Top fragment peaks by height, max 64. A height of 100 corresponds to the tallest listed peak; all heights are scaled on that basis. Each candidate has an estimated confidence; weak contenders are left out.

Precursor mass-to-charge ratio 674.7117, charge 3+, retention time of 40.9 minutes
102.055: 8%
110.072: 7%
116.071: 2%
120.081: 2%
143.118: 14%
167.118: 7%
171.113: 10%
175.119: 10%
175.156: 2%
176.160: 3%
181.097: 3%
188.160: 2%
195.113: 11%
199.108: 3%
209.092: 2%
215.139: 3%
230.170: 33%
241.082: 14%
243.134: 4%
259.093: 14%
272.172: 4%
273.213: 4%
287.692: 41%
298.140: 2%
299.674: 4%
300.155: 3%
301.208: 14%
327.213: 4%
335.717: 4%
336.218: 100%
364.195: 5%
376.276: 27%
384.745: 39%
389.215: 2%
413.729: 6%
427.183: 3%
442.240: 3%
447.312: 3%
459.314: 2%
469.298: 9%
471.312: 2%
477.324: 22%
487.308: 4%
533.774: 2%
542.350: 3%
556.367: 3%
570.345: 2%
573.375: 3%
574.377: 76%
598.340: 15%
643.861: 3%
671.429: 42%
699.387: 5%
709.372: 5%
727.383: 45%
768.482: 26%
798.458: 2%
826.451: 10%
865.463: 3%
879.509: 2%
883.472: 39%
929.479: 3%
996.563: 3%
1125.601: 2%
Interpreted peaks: 376.276 y1, 477.324 y2, 574.377 y3, 287.692 y3++, 671.429 y4, 336.218 y4++, 768.482 y5, 384.745 y5++, 301.208 b1, 469.298 b3, 598.340 b4, 727.383 b5, 826.451 b6, 883.472 b7, 996.563 b8, 1125.601 b9, 459.314 y2-H2O, 556.367 y3-H2O, 327.213 y4-H2O++, 879.509 y6-H2O, 709.372 b5-H2O, 865.463 b7-H2O, 273.213 a1, 570.345 a4, 699.387 a5, 798.458 a6, 143.118 int(GI-CO), 167.118 int(PP-CO), 171.113 int(GI), 181.097 int(PT-H2O), 195.113 int(PP), 199.108 int(PT), 215.139 int(IE-CO), 241.082 int(EE-H2O), 243.134 int(IE), 259.093 int(EE), 298.140 int(PAE), 300.155 int(GIE), 427.183 int(PAEE), 102.055 imm E, 230.170 whole tag
Peptide call: [+229.1629]-APAEEVGIEEPPPTK[+229.1629], probability 99%
PTMs: a TMT 6/10/11-plex tag on the N-terminus and a TMT 6/10/11-plex tag on K15 | Precursor error: +2.3 ppm | Cleavages seen: 13 of 14 | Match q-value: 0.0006

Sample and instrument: Taxon: Mus musculus. Recorded for this sample: strain: C57BL/6 background; material: tibialis anterior muscle; health: mixed: healthy and Duchenne muscular dystrophy models; multiplexed genotypes: wild type, mdx, mdx52 (3 mice each); fraction: IEF fraction 27. Proteins were cut into peptides with trypsin. The instrument was Q Exactive, and the fragmentation method was HCD.